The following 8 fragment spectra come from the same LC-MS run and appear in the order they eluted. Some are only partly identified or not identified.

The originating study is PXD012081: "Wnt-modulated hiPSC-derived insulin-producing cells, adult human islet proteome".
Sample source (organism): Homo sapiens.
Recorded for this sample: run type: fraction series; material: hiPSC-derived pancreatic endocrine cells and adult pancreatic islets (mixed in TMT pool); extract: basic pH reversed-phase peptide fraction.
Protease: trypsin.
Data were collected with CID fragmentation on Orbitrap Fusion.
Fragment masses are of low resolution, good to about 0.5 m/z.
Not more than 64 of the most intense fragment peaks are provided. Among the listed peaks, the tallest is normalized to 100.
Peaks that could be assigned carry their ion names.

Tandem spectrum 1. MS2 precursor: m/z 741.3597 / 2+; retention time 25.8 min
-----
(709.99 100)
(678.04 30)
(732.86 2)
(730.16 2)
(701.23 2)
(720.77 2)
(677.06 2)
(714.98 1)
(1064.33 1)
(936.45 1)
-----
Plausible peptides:
* [TMT6plex]-VGLM[Oxidation]C[Carbamidomethyl]EGAPM[Oxidation]R, 0.60
* none of these, 0.40

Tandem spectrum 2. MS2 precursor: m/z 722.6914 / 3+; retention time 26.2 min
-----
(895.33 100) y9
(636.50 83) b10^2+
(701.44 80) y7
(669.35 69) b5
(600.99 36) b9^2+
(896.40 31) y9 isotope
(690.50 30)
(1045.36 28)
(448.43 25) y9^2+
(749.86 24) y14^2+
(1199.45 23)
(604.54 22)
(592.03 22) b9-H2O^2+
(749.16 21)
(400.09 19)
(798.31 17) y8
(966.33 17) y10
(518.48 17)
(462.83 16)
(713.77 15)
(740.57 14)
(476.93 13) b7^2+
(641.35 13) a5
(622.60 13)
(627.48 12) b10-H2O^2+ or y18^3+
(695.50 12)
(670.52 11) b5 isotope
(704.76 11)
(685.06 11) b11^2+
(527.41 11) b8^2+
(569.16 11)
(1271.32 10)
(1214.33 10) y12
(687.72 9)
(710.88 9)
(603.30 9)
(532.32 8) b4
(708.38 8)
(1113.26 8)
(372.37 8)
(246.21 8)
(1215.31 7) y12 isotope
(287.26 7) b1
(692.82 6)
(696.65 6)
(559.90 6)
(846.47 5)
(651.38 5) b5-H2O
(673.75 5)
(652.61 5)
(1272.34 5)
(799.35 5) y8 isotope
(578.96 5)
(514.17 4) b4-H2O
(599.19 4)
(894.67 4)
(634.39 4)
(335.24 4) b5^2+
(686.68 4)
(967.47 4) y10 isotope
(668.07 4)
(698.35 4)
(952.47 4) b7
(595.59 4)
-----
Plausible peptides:
* [TMT6plex]-GTGSHPWTM[Oxidation]APPPGSTPSR, 0.99
Calculated monoisotopic mass: 2165.0527 Da
Intensity explained: 62%
Source protein: RNA-binding protein Musashi homolog 1 (MSI1, O43347)

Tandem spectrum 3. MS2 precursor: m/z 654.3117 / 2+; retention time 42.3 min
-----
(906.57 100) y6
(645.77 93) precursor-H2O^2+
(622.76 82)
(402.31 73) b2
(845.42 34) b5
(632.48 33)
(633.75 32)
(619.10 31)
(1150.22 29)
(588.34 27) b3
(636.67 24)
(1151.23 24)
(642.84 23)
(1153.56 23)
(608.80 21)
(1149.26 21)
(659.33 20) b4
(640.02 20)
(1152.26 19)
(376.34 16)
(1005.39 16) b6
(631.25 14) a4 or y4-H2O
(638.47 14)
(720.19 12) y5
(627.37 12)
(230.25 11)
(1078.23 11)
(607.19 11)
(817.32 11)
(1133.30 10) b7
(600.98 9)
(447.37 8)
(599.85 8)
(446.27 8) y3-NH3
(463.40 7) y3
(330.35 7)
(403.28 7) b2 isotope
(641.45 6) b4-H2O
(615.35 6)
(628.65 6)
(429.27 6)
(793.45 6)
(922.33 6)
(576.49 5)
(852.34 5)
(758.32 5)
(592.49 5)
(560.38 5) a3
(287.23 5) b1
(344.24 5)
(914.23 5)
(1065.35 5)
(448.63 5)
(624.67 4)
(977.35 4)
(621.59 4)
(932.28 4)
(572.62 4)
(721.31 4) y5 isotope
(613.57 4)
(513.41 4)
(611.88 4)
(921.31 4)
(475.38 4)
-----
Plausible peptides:
* [TMT6plex]-GDWAWC[Carbamidomethyl]QR, 0.99
Calculated monoisotopic mass: 1306.6080 Da
Intensity explained: 42%
Source protein: Palmitoyltransferase ZDHHC4 (ZDHHC4, Q9NPG8)

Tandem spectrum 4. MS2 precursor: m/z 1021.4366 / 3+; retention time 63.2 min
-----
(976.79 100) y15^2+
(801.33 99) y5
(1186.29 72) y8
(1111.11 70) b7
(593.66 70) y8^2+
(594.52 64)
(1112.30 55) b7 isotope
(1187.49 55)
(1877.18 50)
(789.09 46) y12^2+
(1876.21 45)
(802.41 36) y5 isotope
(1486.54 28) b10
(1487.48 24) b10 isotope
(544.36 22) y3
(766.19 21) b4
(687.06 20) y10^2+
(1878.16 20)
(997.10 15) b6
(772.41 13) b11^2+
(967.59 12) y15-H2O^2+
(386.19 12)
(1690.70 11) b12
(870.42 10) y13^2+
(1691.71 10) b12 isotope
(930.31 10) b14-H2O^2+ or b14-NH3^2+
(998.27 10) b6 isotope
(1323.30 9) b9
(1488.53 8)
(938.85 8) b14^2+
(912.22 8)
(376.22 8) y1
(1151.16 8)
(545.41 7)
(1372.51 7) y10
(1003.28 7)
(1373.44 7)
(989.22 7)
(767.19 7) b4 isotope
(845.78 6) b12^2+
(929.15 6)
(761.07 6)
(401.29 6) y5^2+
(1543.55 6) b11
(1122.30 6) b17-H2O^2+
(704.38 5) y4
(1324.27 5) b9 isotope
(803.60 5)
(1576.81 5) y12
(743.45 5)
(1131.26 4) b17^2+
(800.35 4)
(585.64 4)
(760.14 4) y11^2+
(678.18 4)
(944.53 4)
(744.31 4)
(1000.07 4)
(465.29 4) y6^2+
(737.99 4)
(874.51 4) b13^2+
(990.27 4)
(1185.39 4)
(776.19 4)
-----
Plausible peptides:
* [TMT6plex]-SEC[Carbamidomethyl]C[Carbamidomethyl]C[Carbamidomethyl]ANPDYGFGEPC[Carbamidomethyl]QPC[Carbamidomethyl]PAK[TMT6plex], 0.99
Calculated monoisotopic mass: 3061.2903 Da
Intensity explained: 70%
Source protein: Fibrillin-2 (FBN2, P35556)

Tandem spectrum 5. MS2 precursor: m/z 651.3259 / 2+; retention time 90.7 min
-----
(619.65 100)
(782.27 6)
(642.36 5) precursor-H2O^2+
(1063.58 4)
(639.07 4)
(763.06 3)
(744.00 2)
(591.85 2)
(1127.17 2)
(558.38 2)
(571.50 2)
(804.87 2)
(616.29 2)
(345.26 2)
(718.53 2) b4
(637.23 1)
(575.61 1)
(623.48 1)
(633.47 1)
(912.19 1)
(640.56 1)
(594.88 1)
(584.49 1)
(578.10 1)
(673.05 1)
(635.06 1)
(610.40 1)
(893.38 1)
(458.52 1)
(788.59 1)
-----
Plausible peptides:
* [TMT6plex]-DILM[Oxidation]YMDR, 0.85
* none of these, 0.15
Calculated monoisotopic mass: 1300.6358 Da
Intensity explained: 4%
Source protein: Cullin-3 (CUL3, Q13618)

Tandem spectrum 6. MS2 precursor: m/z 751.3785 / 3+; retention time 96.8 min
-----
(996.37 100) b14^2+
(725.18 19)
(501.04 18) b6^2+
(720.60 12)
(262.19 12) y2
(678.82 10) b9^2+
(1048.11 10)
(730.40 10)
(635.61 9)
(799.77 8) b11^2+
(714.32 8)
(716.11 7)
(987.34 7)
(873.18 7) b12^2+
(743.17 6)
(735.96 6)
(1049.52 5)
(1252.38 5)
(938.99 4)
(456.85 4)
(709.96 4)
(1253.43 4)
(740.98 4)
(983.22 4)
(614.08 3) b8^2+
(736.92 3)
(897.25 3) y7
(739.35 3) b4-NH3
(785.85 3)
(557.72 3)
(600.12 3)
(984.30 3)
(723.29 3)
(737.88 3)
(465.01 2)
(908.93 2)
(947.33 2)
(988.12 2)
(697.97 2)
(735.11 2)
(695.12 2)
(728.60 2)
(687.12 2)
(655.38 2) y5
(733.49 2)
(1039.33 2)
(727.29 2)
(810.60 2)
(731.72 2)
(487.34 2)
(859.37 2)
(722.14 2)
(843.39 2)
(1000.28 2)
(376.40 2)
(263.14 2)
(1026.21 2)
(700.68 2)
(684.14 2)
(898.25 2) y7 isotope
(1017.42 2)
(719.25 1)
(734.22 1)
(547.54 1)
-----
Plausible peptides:
* [TMT6plex]-EQIREDILENQFMDSR, 0.99
Calculated monoisotopic mass: 2251.1106 Da
Intensity explained: 46%
Source protein: Glutathione S-transferase Mu 2 (GSTM2, P28161)

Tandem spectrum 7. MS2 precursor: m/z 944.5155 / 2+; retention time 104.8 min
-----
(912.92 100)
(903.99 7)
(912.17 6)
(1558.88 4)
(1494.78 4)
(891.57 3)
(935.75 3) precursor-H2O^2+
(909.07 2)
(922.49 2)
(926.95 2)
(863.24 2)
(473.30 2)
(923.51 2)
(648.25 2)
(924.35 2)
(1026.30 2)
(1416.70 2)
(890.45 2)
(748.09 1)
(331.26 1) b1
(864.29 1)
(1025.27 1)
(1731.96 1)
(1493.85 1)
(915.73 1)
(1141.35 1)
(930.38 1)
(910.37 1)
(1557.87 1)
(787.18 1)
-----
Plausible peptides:
* [TMT6plex]-TPTQEQLLAAAM[Oxidation]AAAR, 0.60
* none of these, 0.40

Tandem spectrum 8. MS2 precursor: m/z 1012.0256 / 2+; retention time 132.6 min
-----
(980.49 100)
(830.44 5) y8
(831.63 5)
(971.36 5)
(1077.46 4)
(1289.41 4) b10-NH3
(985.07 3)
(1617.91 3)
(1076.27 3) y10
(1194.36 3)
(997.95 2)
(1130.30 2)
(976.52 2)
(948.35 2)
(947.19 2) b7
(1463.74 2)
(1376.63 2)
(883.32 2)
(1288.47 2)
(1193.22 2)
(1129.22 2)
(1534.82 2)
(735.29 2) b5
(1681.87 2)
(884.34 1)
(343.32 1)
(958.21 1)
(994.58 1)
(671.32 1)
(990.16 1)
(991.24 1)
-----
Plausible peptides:
* [TMT6plex]-IM[Oxidation]ASSPDMDLATVSALR, 0.90
Calculated monoisotopic mass: 2022.0329 Da
Intensity explained: 9%
Source protein: Pyrroline-5-carboxylate reductase 1, mitochondrial (PYCR1, P32322)